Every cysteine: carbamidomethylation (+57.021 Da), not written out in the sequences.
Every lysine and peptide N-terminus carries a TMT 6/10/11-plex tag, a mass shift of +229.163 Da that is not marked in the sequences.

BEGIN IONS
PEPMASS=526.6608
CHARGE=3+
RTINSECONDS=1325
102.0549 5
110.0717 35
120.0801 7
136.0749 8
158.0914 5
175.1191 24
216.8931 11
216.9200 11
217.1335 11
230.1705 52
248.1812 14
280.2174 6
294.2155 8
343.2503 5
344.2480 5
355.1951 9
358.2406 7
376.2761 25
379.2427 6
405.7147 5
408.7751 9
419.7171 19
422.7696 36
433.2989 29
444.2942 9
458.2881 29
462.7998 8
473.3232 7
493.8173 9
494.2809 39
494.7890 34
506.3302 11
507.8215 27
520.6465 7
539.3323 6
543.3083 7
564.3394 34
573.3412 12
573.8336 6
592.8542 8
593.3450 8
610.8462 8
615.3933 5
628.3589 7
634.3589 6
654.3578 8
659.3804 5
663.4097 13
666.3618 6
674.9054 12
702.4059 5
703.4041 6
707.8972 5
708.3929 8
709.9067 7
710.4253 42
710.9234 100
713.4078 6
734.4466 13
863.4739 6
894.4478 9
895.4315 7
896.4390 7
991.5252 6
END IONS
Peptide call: KQEAVMGK
Confidence: firm
Lower-ranked matches: none
Modified residues: only the fixed ones; Formula: C61[13C]12H127N14[15N]3O18S; Calculated mass: 1576.9579 Da; Precursor mass error: +1.7 ppm; Share of listed intensity explained: 35%; Bond coverage: 7 of 7; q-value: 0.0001; Protein: TNF receptor-associated factor (Traf3, A0A0G2K7X2); Location: 471-478; Species: Rattus norvegicus; Observed mass: 1576.961 Da
Annotated peaks:
m/z 102.05: E immonium
m/z 230.17: cleaved tag
m/z 294.22: b1++
m/z 358.24: b2++
m/z 376.28: y1
m/z 422.77: b3++
m/z 433.30: y2
m/z 458.29: b4++
m/z 507.82: b5++
m/z 520.65: parent-H2O+++
m/z 564.34: y3
m/z 573.34: b6++
m/z 592.85: b7-H2O++
m/z 593.35: b7-NH3++
m/z 663.41: y4
m/z 734.45: y5
m/z 863.47: y6

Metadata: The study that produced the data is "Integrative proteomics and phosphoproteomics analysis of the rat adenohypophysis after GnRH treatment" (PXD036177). The biological material was derived from Rattus norvegicus. The sample: material: adenohypophysis; multiplexed conditions: negative control and GnRH (gonadorelin) treated. The protein sample was treated with trypsin for digestion. Acquired on Q Exactive HF with HCD.